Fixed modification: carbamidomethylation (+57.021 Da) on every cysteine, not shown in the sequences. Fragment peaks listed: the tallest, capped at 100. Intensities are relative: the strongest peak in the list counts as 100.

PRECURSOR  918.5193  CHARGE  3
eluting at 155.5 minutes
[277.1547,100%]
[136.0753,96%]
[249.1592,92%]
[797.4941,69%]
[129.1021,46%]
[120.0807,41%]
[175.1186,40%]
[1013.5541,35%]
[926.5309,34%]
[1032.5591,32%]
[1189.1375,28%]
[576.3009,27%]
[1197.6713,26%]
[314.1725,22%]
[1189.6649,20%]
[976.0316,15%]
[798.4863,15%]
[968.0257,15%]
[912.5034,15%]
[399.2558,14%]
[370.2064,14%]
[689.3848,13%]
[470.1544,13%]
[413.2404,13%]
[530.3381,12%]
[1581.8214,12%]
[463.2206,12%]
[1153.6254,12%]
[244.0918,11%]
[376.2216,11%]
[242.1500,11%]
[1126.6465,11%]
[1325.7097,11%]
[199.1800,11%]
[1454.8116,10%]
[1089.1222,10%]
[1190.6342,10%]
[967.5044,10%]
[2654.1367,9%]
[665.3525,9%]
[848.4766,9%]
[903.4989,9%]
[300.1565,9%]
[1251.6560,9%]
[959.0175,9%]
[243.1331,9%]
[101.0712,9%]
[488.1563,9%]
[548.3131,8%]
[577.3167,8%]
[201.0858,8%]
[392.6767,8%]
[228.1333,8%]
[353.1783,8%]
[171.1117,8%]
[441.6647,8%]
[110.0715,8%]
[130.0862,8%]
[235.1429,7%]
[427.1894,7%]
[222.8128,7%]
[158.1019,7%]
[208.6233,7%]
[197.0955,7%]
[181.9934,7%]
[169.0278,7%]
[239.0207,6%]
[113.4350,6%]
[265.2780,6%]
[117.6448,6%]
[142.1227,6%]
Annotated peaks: [(101.0712, "immonium Q"), (136.0753, "immonium Y"), (171.1117, "internal-VA"), (175.1186, "y1"), (201.0858, "internal-AE"), (228.1333, "internal-VQ"), (242.1500, "internal-IQ"), (243.1331, "internal-EL"), (249.1592, "a2"), (277.1547, "b2"), (300.1565, "internal-VAE"), (370.2064, "internal-IQQ"), (376.2216, "b3"), (399.2558, "y7++"), (413.2404, "internal-VAEL"), (530.3381, "y4"), (576.3009, "b5"), (689.3848, "b6"), (797.4941, "y7"), (903.4989, "y16-NH3++"), (912.5034, "prec-NH3+++"), (926.5309, "y8"), (967.5044, "y17-NH3++"), (976.0316, "y17++"), (1013.5541, "y9"), (1032.5591, "y18++"), (1089.1222, "y19++"), (1126.6465, "y10"), (1153.6254, "y20++"), (1189.1375, "y21++"), (1197.6713, "y11")]
Proposed sequence: IYVAELIQQLQQQALSEPAVVQKR selected as M+1, probability 90%
Mods: none; Formula: C123H206N34O37; Monoisotopic mass: 2751.5283 Da; Matched intensity: 64%; Residues the ladder does not order: I1-Y2, Q8-Q13, P18-V20, V21-K23

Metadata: The biological source of the sample is Homo sapiens. Experimental condition: strain: primary erythroid progenitor (CFU-E) cells; material: whole cell lysate; clinical group: healthy donor; treatment: unstimulated, growth factor deprived; method: label-free LC-MS/MS, Q Exactive. Proteins were proteolysed with trypsin. Fragmentation was done with HCD.